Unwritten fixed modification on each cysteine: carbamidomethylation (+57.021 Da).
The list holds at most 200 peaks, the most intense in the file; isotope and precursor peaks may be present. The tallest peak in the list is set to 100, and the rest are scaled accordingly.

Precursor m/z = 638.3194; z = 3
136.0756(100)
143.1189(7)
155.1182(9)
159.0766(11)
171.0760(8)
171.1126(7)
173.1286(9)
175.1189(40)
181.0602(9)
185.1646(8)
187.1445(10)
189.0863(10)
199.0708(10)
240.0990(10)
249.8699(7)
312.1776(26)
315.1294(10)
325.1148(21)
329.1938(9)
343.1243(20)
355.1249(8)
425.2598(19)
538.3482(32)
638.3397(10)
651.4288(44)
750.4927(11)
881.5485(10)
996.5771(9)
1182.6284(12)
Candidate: ESGSIEQDADMVILLHR (confidence 99%)
Mods: none
Formula: C80H133N23O29S
Calculated mass: 1911.9360 Da
Mass error: +0.2 ppm
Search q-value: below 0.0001
Residues the ladder does not order: E1-Q7, D8-A9
Explained peaks: 175.1189 y1 | 189.0863 a2 | 199.0708 b2-H2O | 312.1776 y2 | 315.1294 int(QDA) | 343.1243 b4-H2O | 425.2598 y3 | 538.3482 y4 | 651.4288 y5 | 750.4927 y6 | 881.5485 y7 | 996.5771 y8 | 1182.6284 y10

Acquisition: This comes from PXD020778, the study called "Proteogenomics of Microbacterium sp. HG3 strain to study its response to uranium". Sample source (organism): Microbacterium sp. Sample conditions: strain: HG3. The enzyme used for digestion was trypsin. The mass spectrometer used for acquisition was Q Exactive HF.